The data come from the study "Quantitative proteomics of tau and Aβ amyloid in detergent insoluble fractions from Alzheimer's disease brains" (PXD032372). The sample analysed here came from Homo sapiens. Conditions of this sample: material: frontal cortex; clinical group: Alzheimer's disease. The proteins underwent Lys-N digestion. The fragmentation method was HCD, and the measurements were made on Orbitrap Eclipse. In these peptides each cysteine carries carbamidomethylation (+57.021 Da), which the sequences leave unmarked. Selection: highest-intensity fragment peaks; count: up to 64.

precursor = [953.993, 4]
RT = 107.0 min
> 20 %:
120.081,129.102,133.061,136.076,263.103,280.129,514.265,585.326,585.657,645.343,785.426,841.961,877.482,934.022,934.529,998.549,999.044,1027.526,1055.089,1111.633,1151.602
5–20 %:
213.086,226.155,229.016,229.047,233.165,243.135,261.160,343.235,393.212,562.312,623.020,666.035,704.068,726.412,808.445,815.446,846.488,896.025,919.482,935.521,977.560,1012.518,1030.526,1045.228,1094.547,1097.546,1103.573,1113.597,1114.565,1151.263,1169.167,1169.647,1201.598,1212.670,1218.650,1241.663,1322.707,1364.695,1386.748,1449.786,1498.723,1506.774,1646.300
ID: KEVGRKPPTFGDASVIALELLNSGYEFDEGSIIFN (0.90)
Formula: C173H266N42O55
Monoisotopic mass: 3811.9309 Da
Share of listed intensity explained: 61%
Organism: Homo sapiens
Annotation:
y1 +N: 133.061
y2 +F: 280.129
y3 +I: 393.212
b15++: 785.426
b16++ +I: 841.961
b17++ +A: 877.482
b17+++: 585.326
b18++ +L: 934.022
b18+++: 623.020
b19++ +E: 998.549
b19+++: 666.035
b20++ +L: 1055.089
b21++ +L: 1111.633
b23+++ +NS: 808.445
b26++ +GYE: 1386.748
y2-NH3: 263.103
b10-NH3++: 562.312
internal KP: 226.155
internal IF-CO: 233.165
internal LE: 243.135
internal IF: 261.160
immonium F: 120.081
immonium Y: 136.076
b17+++ M+1: 585.657
b18++ M+1: 934.529
b19++ M+1: 999.044